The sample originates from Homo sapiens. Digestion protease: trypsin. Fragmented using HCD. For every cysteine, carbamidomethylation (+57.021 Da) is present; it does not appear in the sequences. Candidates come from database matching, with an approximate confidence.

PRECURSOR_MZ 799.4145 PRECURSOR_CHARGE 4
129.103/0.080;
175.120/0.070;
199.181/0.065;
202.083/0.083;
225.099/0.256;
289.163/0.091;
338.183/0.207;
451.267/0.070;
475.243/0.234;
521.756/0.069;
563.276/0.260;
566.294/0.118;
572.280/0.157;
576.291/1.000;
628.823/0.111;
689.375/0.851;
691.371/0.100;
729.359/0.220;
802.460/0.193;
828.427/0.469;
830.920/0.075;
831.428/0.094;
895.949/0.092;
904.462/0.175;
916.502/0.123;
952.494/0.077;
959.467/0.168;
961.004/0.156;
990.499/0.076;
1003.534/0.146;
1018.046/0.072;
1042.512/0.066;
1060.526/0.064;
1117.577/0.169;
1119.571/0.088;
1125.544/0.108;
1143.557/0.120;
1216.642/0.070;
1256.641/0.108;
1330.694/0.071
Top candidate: SHLLDYVMTTLLFSDKNVNSNLITWNR
Est. probability: 99%
PTMs: none | Chemical formula: C143H224N38O43S | Calculated mass: 3193.6230 Da | Bonds covered: 22 of 26 | Source protein: Pachytene checkpoint protein 2 homolog (TRIP13, Q15645) | Location: 147-173 | Protein's organism: Homo sapiens | Observed mass: 3193.629 Da | Residues the ladder does not order: S1-H2, T10-L11, S14-K16
Ions assigned:
m/z 576.29: y4
m/z 689.38: y5
m/z 828.43: b7
m/z 225.10: b2
m/z 475.24: y3
m/z 729.36: b6
m/z 338.18: b3
m/z 802.46: y6
m/z 904.46: y15(2+)
m/z 1117.58: y9
m/z 959.47: b8
m/z 572.28: b10-H2O(2+)
m/z 961.00: y16(2+)
m/z 1003.53: y8
m/z 916.50: y7
m/z 1143.56: b10-H2O
m/z 566.29: b5
m/z 628.82: b11-H2O(2+)
m/z 1256.64: b11-H2O
m/z 831.43: y14(2+)+i
m/z 895.95: y15-NH3(2+)
m/z 289.16: y2
m/z 202.08: int NS
m/z 952.49: y16-NH3(2+)
m/z 830.92: y14(2+)
m/z 1330.69: y11
m/z 1216.64: y10
m/z 175.12: y1
m/z 451.27: b4
m/z 521.76: b9-H2O(2+)
m/z 1042.51: b9-H2O
m/z 1060.53: b9